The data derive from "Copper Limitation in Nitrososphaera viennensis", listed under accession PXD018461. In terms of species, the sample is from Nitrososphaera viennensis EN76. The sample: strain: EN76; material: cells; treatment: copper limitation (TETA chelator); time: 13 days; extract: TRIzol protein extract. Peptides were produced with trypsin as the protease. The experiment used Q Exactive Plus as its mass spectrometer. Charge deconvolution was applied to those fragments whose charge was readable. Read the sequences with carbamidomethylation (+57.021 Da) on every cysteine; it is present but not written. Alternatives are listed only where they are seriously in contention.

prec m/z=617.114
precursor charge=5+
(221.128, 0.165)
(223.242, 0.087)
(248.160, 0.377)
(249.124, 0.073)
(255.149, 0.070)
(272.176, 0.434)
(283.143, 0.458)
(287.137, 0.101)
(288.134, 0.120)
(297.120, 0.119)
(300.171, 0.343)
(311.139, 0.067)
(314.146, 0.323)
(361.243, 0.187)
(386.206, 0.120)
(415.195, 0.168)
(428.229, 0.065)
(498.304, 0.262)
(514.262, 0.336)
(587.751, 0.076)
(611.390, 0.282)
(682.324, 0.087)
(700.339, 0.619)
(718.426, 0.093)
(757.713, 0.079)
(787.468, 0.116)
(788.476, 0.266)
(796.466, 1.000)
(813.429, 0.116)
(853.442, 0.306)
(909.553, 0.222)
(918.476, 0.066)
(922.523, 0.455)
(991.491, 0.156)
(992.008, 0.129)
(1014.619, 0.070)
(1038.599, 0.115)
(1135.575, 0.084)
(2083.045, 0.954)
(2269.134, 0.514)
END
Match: VTGQQWLWTFEHEDGTKEIGQLHLTK 99%
Theoretical neutral mass: 3080.5356 Da; Backbone bonds with an ion: 14 of 25; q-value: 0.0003; From protein: Putative heme-copper oxidase subunit II (coxB, A0A060HPG5); Location: 44-69; Neutral mass: 3080.534 Da; Order not shown by the fragments: V1-Q4, F10-E11, H12-K17, G20-Q21, T25-K26
Ions assigned: 248.160 is y2+, 361.243 is y3+, 498.304 is y4+, 611.390 is y5+, 796.466 is y7+, 909.553 is y8+, 1038.599 is y9+, 853.442 is y15++, 991.491 is y17++, 2083.045 is y18+, 2269.134 is y19+, 386.206 is b4+, 514.262 is b5+, 700.339 is b6+, 813.429 is b7+, 682.324 is b6-H2O+, 221.128 is int. TF-CO, 249.124 is int. TF, 272.176 is int. WL-CO, 287.137 is int. TGQ, 288.134 is int. WT, 300.171 is int. WL, 314.146 is int. GQQ, 415.195 is int. TGQQ, 428.229 is int. QWL